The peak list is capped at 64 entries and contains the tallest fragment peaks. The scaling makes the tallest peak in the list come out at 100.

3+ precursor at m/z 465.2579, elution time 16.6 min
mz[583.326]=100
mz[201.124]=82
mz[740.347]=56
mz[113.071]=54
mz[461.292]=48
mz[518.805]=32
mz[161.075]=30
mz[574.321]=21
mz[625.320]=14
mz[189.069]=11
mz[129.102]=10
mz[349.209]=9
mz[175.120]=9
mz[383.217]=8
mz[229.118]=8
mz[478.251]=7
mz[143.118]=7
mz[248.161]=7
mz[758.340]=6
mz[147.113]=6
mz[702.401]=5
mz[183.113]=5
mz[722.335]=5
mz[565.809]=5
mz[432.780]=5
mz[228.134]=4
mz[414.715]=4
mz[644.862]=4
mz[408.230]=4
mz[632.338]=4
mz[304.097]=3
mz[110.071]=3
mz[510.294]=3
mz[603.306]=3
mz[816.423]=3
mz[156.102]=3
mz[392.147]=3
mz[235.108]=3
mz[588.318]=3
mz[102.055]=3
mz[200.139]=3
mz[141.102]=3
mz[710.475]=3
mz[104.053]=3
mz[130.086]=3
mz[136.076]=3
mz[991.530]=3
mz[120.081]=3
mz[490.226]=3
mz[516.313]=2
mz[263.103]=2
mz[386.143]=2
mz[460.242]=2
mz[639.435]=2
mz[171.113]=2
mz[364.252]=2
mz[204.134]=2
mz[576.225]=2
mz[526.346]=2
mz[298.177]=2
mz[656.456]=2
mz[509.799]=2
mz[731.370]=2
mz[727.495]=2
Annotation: y1 +R at 175.120, y5 at 656.456, y6 +A at 727.495, y6^2+ at 364.252, y7^2+ +H at 432.780, y8^2+ +G at 461.292, y9^2+ +N(+0.98) at 518.805, y10^2+ +E at 583.326, b2 +DI at 229.118, y4-NH3 at 526.346, y5-NH3 at 639.435, y6-NH3 at 710.475, y9-NH3^2+ at 510.294, y10-H2O^2+ at 574.321, a2 at 201.124, immonium E at 102.055, immonium H at 110.071
Best candidate: DIEN(+0.98)GHALIVRR
Certainty: almost certain, 99%
Theoretical neutral mass: 1392.7474 Da | Precursor error: +3.2 ppm | Matched intensity: 50% | Bonds covered: 7 of 11 | Organism: Methanococcus maripaludis | Observed mass: 1392.752 Da

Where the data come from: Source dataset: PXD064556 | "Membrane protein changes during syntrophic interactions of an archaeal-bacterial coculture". The study's record names Nitratidesulfovibrio vulgaris str. Hildenborough and Methanococcus maripaludis S2. The sample: treatment: monoculture; material: whole cells; medium: CCMA medium, anaerobic, 37 °C; time: stationary phase. Proteolysis: trypsin. MS2 spectra: HCD, acquired on Orbitrap Exploris 480.